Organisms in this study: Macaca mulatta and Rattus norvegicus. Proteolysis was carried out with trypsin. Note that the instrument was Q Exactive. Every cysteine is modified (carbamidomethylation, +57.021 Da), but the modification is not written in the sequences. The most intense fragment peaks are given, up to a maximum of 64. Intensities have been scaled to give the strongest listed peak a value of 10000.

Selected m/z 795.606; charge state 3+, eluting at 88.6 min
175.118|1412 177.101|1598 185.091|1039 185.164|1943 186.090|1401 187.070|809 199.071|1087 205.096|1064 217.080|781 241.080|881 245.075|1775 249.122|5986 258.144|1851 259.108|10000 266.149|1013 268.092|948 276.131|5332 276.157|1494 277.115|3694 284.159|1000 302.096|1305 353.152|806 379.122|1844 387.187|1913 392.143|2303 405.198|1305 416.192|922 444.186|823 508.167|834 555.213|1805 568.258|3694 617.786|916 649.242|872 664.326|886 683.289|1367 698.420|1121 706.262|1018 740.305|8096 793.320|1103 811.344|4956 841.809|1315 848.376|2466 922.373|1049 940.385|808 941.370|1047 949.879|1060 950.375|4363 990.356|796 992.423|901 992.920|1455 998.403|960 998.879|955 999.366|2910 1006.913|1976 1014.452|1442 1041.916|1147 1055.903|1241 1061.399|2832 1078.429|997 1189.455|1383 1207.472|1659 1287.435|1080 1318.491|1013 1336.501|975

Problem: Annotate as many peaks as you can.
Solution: y2 +EK at 276.157, y3 +E at 405.198, y4 +Y at 568.258, y5 +D at 683.289, y6 +G at 740.305, y7 +A at 811.344, y8 +E at 940.385, b2 +FE at 277.115, b3 +D at 392.143, b6 +EGA at 649.242, b7 +G at 706.262, y2-H2O at 258.144, y3-H2O at 387.187, y7-H2O at 793.320, y8-H2O at 922.373, b2-H2O at 259.108, a2 at 249.122, int(GF-CO) at 177.101, int(EG) at 187.070, int(GF) at 205.096, int(ED-CO) at 217.080, int(ED) at 245.075, int(AGF) at 276.131, int(DEG) at 302.096

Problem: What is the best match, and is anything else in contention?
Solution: FEDEGAGFEES[Phospho]S[Phospho]EAGDYEEK
Reliability: 99%

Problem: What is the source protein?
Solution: Microtubule-associated protein 1B (Map1b, P15205, Rattus norvegicus), residues 919 to 938.

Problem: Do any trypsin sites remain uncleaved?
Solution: None were missed.

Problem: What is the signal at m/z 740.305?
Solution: m/z 740.305 = y6; the last 6 residues (GDYEEK), charge 1+.

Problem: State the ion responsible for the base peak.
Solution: The ion at m/z 259.108 is b2-H2O, corresponding to the first 2 residues (FE), charge 1+ after loss of water.